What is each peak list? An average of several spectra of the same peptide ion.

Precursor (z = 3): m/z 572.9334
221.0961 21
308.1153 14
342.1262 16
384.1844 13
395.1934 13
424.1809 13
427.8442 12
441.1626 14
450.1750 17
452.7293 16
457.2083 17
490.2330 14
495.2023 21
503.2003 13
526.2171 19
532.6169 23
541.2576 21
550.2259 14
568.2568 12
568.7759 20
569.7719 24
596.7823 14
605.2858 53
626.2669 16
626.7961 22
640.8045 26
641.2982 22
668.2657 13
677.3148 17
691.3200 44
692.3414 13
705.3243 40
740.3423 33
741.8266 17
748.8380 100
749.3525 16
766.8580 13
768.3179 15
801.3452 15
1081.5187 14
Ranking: {"KHETGVDGSLGGAAESAM": "90%"}
Formula: C69H113N21O28S
Theoretical neutral mass: 1715.7785 Da
Bonds covered: 8 of 17
Residues whose order the peaks leave open: K1-E3, T4-D7, G8-G11, A17-M18
Peak identities: 221.0961 y2; 308.1153 y3; 395.1934 b3; 384.1844 b7++; 1081.5187 b11; 541.2576 b11++; 569.7719 b12++; 605.2858 b13++; 640.8045 b14++; 705.3243 b15++; 748.8380 b16++; 749.3525 b7-H2O; 596.7823 b13-NH3++; 740.3423 b16-NH3++; 641.2982 b14++ isotope

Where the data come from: Sample from Zea mays. Which fragmentation method? CID.